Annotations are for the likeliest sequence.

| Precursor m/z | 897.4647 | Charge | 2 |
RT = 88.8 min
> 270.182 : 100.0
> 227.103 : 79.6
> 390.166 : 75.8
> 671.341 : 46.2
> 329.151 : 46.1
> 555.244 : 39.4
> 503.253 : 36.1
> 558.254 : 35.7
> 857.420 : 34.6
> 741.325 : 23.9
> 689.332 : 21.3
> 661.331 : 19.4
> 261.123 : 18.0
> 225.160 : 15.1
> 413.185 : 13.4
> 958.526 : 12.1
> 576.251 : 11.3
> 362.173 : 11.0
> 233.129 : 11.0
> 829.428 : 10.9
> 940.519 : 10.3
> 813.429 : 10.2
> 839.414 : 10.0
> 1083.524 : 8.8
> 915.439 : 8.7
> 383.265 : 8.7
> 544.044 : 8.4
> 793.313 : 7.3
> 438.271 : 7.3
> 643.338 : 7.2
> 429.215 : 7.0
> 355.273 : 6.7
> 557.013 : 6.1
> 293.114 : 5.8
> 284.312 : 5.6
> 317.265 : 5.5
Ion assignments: none
Leading candidate: no confident match
Measured neutral mass: 1792.915 Da

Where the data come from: Source organism: Galleria mellonella. Conditions of this sample: material: saliva; time: larva; medium: beeswax. The peptides result from digestion with trypsin. The spectra were recorded on Q Exactive HF.